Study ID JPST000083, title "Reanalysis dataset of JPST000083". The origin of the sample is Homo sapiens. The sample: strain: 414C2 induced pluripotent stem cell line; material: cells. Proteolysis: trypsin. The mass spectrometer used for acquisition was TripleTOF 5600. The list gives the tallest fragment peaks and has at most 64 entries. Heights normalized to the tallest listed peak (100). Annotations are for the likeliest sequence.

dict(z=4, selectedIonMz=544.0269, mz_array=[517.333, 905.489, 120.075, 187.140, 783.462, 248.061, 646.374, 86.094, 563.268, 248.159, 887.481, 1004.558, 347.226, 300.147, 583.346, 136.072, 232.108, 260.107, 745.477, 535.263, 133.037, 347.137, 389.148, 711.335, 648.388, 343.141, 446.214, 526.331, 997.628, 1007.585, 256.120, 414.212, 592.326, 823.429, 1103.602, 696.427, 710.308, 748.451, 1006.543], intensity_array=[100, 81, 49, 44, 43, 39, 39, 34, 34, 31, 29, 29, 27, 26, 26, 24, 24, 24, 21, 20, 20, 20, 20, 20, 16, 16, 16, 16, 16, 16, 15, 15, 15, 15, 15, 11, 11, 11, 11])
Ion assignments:
248.159  y(2) +TK
347.226  y(3) +V
517.333  y(5) +GI
646.374  y(6) +E
905.489  y(8) +C(cam)V
1004.558  y(9) +V
1103.602  y(10) +V
710.308  b(6)
887.481  y(8)-H2O
347.137  int(SC(cam)V)
389.148  int(C(cam)VE)
86.094  imm. L/I
Call: TLTSC(cam)FLSC(cam)VVC(cam)VEGIVTK
Confidence in the match: high
Mods: carbamidomethylation on C5, carbamidomethylation on C9 and carbamidomethylation on C12 | Formula: C93H157N23O30S3 | Intensity explained: 42% | Bond coverage: 8 of 18 | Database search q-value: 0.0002 | Protein: DNA replication licensing factor MCM3 (MCM3, P25205) | Residues: 115-133 | Organism: Homo sapiens | Observed mass: 2172.078 Da | Order taken from the database: T1-F6, L7-C9, C12-V13, G15-I16, T18-K19